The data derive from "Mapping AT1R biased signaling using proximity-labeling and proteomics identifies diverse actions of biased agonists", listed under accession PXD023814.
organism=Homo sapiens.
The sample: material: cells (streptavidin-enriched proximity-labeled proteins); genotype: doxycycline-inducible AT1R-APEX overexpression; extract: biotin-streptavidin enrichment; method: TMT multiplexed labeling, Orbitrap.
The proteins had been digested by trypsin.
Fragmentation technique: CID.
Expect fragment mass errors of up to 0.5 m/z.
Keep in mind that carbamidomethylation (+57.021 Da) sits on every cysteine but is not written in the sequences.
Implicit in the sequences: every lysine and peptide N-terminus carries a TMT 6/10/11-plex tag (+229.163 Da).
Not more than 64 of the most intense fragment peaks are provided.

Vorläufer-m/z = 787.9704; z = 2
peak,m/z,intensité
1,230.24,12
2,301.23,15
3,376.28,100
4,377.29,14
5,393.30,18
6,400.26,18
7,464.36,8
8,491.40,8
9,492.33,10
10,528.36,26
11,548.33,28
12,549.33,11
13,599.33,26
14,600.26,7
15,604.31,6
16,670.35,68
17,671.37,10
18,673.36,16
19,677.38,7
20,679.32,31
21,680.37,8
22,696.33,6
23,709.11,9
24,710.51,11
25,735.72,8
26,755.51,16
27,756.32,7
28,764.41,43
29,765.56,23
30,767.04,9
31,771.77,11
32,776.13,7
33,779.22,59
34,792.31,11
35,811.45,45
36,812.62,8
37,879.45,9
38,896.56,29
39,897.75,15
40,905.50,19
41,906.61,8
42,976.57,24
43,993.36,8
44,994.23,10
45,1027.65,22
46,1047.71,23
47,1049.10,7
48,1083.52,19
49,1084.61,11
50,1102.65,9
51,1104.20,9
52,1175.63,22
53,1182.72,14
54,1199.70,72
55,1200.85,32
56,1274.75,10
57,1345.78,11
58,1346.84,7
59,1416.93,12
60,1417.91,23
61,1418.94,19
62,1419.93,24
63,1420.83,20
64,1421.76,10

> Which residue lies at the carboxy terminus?
K = lysine.

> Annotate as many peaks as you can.
376.28 y1, 491.40 y2, 548.33 y3, 679.32 y4, 792.31 y5, 905.50 y6, 976.57 y7, 1047.71 y8, 1175.63 y9, 1274.75 y10, 301.23 b1, 400.26 b2, 528.36 b3, 599.33 b4, 670.35 b5, 896.56 b7, 1027.65 b8, 1199.70 b10, 879.45 b7-NH3, 1182.72 b10-NH3, 755.51 a6, 779.22 p-H2O++, 377.29 y1 iso1, 549.33 y3 iso1, 600.26 b4 iso1, 671.37 b5 iso1, 680.37 y4 iso1, 897.75 b7 iso1, 906.61 y6 iso1, 1200.85 b10 iso1

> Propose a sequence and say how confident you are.
AVQAAILMGDK
ID confidence: 0.99

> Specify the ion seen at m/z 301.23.
m/z: 301.23 | Ion: b1 | Description: the first residue (A), charge 1+

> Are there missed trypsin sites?
Zero.

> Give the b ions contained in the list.
b1, b2, b3, b4, b5, b7, b8 and b10.